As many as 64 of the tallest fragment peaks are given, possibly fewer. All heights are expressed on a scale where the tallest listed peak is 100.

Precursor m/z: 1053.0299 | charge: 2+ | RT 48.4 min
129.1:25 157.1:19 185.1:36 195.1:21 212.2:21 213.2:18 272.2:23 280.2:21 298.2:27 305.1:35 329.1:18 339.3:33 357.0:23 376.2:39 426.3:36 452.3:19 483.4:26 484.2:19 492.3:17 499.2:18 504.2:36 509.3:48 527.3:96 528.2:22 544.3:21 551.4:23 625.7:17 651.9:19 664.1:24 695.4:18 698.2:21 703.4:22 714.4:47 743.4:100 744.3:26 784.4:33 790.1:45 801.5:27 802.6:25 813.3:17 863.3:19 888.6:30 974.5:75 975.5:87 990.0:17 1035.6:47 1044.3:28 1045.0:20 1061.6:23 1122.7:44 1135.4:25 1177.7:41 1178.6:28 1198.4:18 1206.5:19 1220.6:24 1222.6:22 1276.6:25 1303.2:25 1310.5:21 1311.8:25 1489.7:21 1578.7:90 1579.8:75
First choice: SPLQTPSSGQFSSSPIQASAK (secure)
PTMs: none; Molecular formula: C90H145N25O33; Calculated mass: 2104.0437 Da; Cleavages seen: 14 of 20; Source protein: Protein aurora borealis (BORA, Q6PGQ7); Species: Homo sapiens; Neutral mass: 2104.045 Da
Peaks accounted for: 129.1 [y1-18], 157.1 [a2], 185.1 [b2], 280.2 [b3-18], 298.2 [b3], 305.1 [y3], 376.2 [y4], 426.3 [b4], 504.2 [y5], 509.3 [b5-18], 527.3 [b5], 528.2 [b5 isotope], 625.7 [y12(2+)], 698.2 [y14(2+)], 714.4 [y7], 790.1 [y16(2+)], 801.5 [y8], 888.6 [y9], 975.5 [y10], 1044.3 [p-18(2+)], 1122.7 [y11], 1578.7 [y16], 1579.8 [y16 isotope]

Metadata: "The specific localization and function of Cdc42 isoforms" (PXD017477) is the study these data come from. The sample was sourced from Homo sapiens. The sample: strain: HEK; material: cell lysate; extract: GFP-Trap immunoprecipitation, on-bead trypsin/LysC digest; time: 2 days after transfection. The digest was prepared with trypsin. Fragmentation: HCD; instrument: Orbitrap Fusion. MS2 resolution: low (0.5 m/z tolerance).